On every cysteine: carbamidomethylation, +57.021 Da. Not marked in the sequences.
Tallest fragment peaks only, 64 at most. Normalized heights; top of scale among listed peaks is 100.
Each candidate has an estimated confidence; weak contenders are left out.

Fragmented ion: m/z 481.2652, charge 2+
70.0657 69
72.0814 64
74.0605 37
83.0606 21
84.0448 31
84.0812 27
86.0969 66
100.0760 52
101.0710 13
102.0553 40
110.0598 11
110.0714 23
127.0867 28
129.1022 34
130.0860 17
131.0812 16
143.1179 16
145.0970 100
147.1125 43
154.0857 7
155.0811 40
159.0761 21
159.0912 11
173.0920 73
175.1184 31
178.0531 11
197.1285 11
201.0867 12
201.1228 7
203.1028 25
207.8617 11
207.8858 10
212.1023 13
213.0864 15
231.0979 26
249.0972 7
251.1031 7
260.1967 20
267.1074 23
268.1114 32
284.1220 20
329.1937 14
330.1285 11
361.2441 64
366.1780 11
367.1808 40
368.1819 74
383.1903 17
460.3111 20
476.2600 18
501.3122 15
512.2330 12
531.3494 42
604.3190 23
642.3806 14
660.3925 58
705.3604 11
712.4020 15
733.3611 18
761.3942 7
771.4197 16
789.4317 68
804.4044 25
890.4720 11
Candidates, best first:
1. ATEEAVTLK | almost certain
Modified residues: none; Formula: C41H72N10O16; Calculated monoisotopic mass: 960.5128 Da; Error: +3.2 ppm; Share of listed intensity explained: 57%; Bond coverage: 7 of 8; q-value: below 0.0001; From protein: Chromosome partitioning protein ParB (RAM_47990, A0A9R0P7Y0); Neutral mass: 960.516 Da
Labelled peaks: {"y1 +K": 147.1125, "y2 +L": 260.1967, "y3 +T": 361.2441, "y4 +V": 460.3111, "y5 +A": 531.3494, "y6 +E": 660.3925, "y7 +E": 789.4317, "b2 +AT": 173.0920, "y1-H2O": 129.1022, "y1-NH3": 130.0860, "y6-H2O": 642.3806, "y7-H2O": 771.4197, "b2-H2O": 155.0811, "b3-H2O": 284.1220, "a2": 145.0970, "internal EA": 201.0867, "internal VT": 201.1228, "internal TE-CO": 203.1028, "internal TE-H2O": 213.0864, "internal TE": 231.0979, "internal EEA": 330.1285, "imm V": 72.0814, "imm T": 74.0605, "imm E-H2O": 84.0448, "imm K-NH3": 84.0812, "imm L/I": 86.0969, "imm E": 102.0553}
Another precursor seems to contribute: ASAEQFGPR, charge 2, m/z 481.74; its peaks: b2 159.0761, y1 175.1184, y3 329.1937, y4 476.2600, y5 604.3190, y6 733.3611, y7 804.4044

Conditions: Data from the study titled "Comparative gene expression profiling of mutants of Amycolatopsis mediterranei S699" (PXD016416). Biological source: Amycolatopsis mediterranei S699. Sample conditions: material: cells. Protein cleavage by trypsin. Instrument: Q Exactive.